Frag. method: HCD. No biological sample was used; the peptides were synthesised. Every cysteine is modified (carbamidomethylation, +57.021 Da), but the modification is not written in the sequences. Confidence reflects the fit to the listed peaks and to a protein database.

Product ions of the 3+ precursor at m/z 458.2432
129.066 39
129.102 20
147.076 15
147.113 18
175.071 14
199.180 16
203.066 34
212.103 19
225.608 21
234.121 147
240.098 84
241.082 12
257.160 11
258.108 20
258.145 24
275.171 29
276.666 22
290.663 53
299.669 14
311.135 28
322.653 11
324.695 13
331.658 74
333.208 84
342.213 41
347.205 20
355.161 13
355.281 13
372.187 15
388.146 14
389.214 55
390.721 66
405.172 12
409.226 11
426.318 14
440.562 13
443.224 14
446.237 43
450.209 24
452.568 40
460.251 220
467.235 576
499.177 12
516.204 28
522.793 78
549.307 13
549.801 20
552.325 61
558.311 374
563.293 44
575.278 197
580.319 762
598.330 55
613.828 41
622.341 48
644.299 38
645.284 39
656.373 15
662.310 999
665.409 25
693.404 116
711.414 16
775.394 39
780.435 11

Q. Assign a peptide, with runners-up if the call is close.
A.
1. EQARLISDANQK	99%

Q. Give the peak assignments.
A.
y6	662.310
b5-H2O	580.319
b4-H2O	467.235
y10²⁺	558.311
y4	460.251
y5	575.278
b4-H2O²⁺	234.121
b6-H2O	693.404
b2-H2O	240.098
y9²⁺	522.793
y6²⁺	331.658
b7-H2O²⁺	390.721
b5	598.330
y3	389.214
b5-H2O²⁺	290.663
y11²⁺	622.341
y11-NH3²⁺	613.828
precursor-NH3³⁺	452.568
y6-NH3	645.284
y7	775.394
y6-H2O	644.299
int. SD	203.066
y2	275.171
b3-H2O	311.135
y2-NH3	258.145
y1-H2O	129.102
y10-NH3²⁺	549.801
b2	258.108
b6-H2O²⁺	347.205
y1	147.113
b6	711.414
y3-NH3	372.187
b5²⁺	299.669
int. SDAN	388.146
y4-NH3	443.224
int. SD-CO	175.071
y10-H2O²⁺	549.307
b2-NH3	241.082
y2-H2O	257.160
y6-H2O²⁺	322.653
b7-H2O	780.435

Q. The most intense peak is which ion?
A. The peak at m/z 662.310 is the ion y6, which here means the last 6 residues (SDANQK), charge 1+.

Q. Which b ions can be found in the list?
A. b2, b5 and b6.